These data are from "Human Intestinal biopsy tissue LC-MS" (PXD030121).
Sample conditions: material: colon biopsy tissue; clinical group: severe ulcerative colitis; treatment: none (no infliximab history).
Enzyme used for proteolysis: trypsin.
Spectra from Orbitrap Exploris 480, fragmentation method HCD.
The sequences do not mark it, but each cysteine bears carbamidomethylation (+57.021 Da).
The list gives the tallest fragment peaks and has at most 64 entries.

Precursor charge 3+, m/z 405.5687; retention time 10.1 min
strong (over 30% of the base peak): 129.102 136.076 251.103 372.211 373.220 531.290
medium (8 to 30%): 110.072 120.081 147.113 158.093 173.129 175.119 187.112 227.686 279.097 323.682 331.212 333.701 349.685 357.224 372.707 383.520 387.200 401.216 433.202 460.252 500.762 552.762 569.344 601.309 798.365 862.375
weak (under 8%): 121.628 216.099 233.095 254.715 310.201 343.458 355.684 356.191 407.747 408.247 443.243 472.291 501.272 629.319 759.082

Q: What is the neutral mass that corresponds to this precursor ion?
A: It comes to 1213.684 Da, via (m/z − 1.00728) × 3.

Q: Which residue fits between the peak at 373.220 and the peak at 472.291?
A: The difference is 99.071, which corresponds to valine (V), residue mass 99.068.

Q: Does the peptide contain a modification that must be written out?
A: Nope.

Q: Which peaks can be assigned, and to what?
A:
* 175.119 = y1 +R
* 373.220 = y3 +PT
* 187.112 = y3^2
* 472.291 = y4 +V
* 569.344 = y5 +P
* 333.701 = y6^2 +P
* 129.102 = b2^2 +KK
* 323.682 = b5^2 +YEP
* 372.211 = b6^2 +P
* 158.093 = y1-NH3
* 356.191 = y3-NH3
* 531.290 = b4-H2O
* 136.076 = imm Y

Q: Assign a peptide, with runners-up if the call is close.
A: KKYEPPVPTR
Estimated probability: 99%

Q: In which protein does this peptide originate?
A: 26S proteasome regulatory subunit 4 (PSMC1, P62191), residues 23 to 32.